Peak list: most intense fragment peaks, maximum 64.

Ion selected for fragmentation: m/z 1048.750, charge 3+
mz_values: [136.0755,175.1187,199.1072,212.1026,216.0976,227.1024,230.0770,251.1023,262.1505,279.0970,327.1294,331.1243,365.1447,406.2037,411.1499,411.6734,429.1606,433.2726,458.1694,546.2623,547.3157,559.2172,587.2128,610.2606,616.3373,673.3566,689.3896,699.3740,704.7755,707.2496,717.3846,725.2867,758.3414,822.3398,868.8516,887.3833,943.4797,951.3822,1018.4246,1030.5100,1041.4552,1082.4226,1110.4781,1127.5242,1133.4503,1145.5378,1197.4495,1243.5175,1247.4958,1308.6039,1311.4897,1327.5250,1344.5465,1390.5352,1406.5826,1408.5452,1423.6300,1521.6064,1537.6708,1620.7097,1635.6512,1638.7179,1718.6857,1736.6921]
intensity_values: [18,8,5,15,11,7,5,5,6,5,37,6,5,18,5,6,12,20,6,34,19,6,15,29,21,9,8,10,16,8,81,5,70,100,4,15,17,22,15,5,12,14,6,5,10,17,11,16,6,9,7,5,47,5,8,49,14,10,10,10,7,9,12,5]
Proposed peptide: [TMTpro]-QNS[Phospho]TPESDYDNTPNDMEPDGM[Oxidation]GSSR
Probability: 60%
Alternative assignments: [TMTpro]-QNST[Phospho]PESDYDNTPNDMEPDGM[Oxidation]GSSR (confidence 40%)
Protein's organism: Homo sapiens
Peak identities (top candidate): imm. Y = 136.0755; y1 = 175.1187; internal-TP = 199.1072; internal-PN = 212.1026; internal-NT = 216.0976; internal-PE = 227.1024; internal-DN = 230.0770; internal-DY-CO = 251.1023; y2 = 262.1505; internal-DY = 279.0970; internal-PND = 327.1294; internal-DNT = 331.1243; y4 = 406.2037; y8(2+) = 411.6734; internal-PESD = 429.1606; b1 = 433.2726; internal-PNDM = 458.1694; y6-CH4SO = 546.2623; b2 = 547.3157; internal-PNDME = 587.2128; y6 = 610.2606; b3-H3PO4 = 616.3373; y13(2+) = 704.7755; internal-PESDYD = 707.2496; b4-H3PO4 = 717.3846; y7 = 725.2867; y8-CH4SO = 758.3414; y8 = 822.3398; y9-CH4SO = 887.3833; b6-H3PO4 = 943.4797; y9 = 951.3822; y10-CH4SO = 1018.4246; b7-H3PO4 = 1030.5100; b6 = 1041.4552; y10 = 1082.4226; b7-H2O = 1110.4781; y11-CH4SO = 1133.4503; b8-H3PO4 = 1145.5378; y11 = 1197.4495; b8 = 1243.5175; y12-CH4SO = 1247.4958; b9-H3PO4 = 1308.6039; y12 = 1311.4897; y13-CH4SO = 1344.5465; y13-H2O = 1390.5352; b9 = 1406.5826; y13 = 1408.5452; b10-H3PO4 = 1423.6300; b10 = 1521.6064; b11-H3PO4 = 1537.6708; b11 = 1635.6512; b12-H3PO4 = 1638.7179; b12-H2O = 1718.6857; b12 = 1736.6921

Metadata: The sample was obtained from Homo sapiens. Protein digestion was performed with trypsin. The measurements used Orbitrap Ascend as the mass spectrometer and HCD for fragmentation.